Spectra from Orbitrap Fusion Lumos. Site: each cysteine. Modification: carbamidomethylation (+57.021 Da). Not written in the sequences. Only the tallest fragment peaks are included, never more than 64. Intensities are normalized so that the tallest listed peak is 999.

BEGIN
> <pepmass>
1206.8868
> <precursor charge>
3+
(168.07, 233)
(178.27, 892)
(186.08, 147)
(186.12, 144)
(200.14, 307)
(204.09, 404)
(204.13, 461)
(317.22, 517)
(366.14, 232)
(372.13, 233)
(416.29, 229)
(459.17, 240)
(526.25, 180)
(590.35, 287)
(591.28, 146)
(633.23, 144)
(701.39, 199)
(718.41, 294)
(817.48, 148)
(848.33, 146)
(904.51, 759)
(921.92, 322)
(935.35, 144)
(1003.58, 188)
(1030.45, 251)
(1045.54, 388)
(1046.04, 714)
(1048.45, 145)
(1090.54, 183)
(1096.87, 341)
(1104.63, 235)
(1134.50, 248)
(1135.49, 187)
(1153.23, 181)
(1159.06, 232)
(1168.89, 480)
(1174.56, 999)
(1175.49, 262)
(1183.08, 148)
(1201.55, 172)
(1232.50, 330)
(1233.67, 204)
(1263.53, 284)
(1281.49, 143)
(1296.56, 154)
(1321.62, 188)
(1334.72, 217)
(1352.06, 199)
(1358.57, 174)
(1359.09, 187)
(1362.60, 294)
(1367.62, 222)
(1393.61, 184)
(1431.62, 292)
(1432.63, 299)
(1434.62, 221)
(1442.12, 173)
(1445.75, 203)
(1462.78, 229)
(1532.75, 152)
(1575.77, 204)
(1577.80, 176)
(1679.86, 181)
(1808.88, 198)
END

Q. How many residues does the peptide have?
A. 35 amino acid residues.

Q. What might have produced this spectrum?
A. M(ox)SHSSSGSASLSQVS(ph)PGKETDQTETVSVQSSVLGK
Probability: 98%

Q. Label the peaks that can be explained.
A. y2 at 204.13 | y3 at 317.22 | y4 at 416.29 | y6 at 590.35 | y7 at 718.41 | y8 at 817.48 | y9 at 904.51 | y10 at 1003.58 | y11 at 1104.63 | y12 at 1233.67 | y13 at 1334.72 | y14 at 1462.78 | y15 at 1577.80 | y20++ at 1045.54 | b3 at 372.13 | b4 at 459.17 | b6 at 633.23 | b9 at 848.33 | b10 at 935.35 | b11 at 1048.45 | b13 at 1263.53 | b14 at 1362.60 | y2-H2O at 186.12 | y7-NH3 at 701.39 | y14-NH3 at 1445.75 | b15-H3PO4 at 1431.62 | b19-H3PO4++ at 921.92 | b28-H2O++ at 1442.12 | y20++ isotope at 1046.04 | b15-H3PO4 isotope at 1432.63

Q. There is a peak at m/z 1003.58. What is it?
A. The peak at m/z 1003.58 is y10: the last 10 residues (VSVQSSVLGK), charge 1+.

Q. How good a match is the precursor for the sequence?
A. That is an error of -0.5 ppm, since the calculated m/z is 1206.8874.